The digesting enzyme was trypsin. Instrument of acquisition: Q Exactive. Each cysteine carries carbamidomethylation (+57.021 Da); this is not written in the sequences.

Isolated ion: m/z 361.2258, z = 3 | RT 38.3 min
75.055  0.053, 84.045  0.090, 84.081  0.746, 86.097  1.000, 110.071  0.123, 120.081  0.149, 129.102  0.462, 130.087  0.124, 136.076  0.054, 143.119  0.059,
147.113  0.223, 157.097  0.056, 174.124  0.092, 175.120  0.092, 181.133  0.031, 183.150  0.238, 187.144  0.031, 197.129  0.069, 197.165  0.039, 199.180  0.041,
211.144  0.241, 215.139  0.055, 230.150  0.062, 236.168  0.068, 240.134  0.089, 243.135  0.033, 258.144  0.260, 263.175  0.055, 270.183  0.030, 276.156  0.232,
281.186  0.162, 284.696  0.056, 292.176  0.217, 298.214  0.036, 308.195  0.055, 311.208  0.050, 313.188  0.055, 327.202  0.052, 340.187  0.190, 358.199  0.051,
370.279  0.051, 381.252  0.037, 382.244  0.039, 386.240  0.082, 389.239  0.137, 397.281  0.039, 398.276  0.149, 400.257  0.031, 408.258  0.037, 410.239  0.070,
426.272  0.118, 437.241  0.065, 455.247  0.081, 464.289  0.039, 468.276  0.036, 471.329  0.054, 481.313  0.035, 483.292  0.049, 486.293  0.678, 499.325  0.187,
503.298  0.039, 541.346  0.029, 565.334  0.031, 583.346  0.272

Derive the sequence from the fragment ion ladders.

For the precursor at m/z 361.2258 in charge state 3+, the neutral mass is 1080.656 Da.

Reading from the C-terminal end, the y series starts at water plus a proton (19.018):
y1 147.113: +128.095 = K
y2 276.156: +129.043 = E
y3 389.239: +113.083 = L/I
y4 486.293: +97.054 = P
y5 583.346: +97.053 = P
Beyond the last y ion, up to the whole peptide (MH+): 498.32 = a gap of unknown composition

b series, read from the N-terminus, beginning at a proton (1.007):
b2 230.150: +229.143 = possibly K + T (order not shown)
b? 386.240: +156.090 = possibly R, or G + V (order not shown)
b? 499.325: +113.085 = L/I

So far the sequence reads [gap 229.143][gap 156.090]LPPLEK, with masses in place of the unread parts. Read L as L or I.

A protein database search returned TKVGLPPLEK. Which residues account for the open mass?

TK weighs 229.143, for the gap of 229.143.
VG weighs 156.090, for the gap of 156.090.
Total: 1080.654 Da calculated, 1080.656 Da from the precursor.

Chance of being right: 99%
Explained peaks: Imm-E-H2O = 84.05, Imm-K-NH3 = 84.08, Imm-L/I = 86.10, y1-H2O = 129.10, y1-NH3 = 130.09, y1 = 147.11, internal VG = 157.10, internal LP-CO = 183.15, internal LP = 211.14, internal LE-CO = 215.14, b2 = 230.15, internal LE = 243.14, y2-H2O = 258.14, internal VGL = 270.18, y2 = 276.16, y5++ = 292.18, internal LPP = 308.20, b3-H2O = 311.21, internal PLE = 340.19, b4 = 386.24, y3 = 389.24, internal KVGL = 398.28, internal PPLE = 437.24, a5 = 471.33, b5-H2O = 481.31, y4 = 486.29, b5 = 499.33, y5-H2O = 565.33, y5 = 583.35